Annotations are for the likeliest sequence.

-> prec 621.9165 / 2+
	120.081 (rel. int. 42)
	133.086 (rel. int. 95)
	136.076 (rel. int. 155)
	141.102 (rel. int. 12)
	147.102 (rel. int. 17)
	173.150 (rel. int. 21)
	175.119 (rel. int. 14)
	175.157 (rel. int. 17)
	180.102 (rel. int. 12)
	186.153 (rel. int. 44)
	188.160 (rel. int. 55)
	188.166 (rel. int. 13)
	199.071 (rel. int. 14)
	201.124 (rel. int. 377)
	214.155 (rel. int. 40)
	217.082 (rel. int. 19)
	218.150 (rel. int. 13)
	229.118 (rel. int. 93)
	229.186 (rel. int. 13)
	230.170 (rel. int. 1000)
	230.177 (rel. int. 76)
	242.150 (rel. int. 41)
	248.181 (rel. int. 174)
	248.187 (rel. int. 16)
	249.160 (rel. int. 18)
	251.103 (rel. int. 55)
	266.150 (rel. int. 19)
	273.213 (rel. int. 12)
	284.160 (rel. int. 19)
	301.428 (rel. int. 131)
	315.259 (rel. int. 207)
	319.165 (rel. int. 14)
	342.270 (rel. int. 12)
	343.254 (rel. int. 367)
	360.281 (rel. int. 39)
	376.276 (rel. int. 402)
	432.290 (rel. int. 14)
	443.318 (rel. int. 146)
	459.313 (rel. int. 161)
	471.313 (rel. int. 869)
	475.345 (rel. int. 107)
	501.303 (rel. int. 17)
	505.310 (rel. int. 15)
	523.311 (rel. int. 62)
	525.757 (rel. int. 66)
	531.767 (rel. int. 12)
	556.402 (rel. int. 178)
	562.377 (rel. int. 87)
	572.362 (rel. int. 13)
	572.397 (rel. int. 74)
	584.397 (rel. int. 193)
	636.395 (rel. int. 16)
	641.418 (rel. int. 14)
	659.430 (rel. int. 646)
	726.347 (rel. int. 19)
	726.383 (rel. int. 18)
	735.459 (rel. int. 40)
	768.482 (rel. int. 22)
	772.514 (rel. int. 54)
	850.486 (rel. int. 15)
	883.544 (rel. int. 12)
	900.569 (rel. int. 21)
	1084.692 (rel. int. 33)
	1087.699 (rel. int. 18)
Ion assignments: y1 +K[TMT6plex] = 376.28; y2 +V = 475.35; y3 +S = 562.38; y4 +P = 659.43; y5 +I = 772.51; y6 +Q = 900.57; b1 +[TMT6plex]-L = 343.25; b2 +Q = 471.31; b3 +I = 584.40; b5 +PS = 768.48; y4-H2O = 641.42; y6-NH3 = 883.54; a1 = 315.26; a2 = 443.32; a3 = 556.40; QI-CO internal = 214.16; QI internal = 242.15; PSV-H2O internal = 266.15; PSV internal = 284.16; whole tag = 230.17
Proposed peptide: [TMT6plex]-LQIPSVK[TMT6plex] (99%)
Mods: a TMT 6/10/11-plex tag on the N-terminus and a TMT 6/10/11-plex tag on K7
Formula: C52[13C]8H105N11[15N]2O14
Mass error: +5.7 ppm
Measured neutral mass: 1241.818 Da

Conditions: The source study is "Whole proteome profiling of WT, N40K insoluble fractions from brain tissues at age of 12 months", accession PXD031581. Sample origin: Mus musculus. Insoluble proteome of hippocampus from 12-month-old wild-type and N40K transgenic mice (splicing-related Alzheimer's disease model) was profiled to find protein changes in insoluble fractions. Samples were TMT-multiplexed and fractionated by basic pH reverse-phase chromatography before LC-MS/MS. Protein digestion was performed with trypsin. The mass spectrometer used was Q Exactive HF, with HCD as the fragmentation method.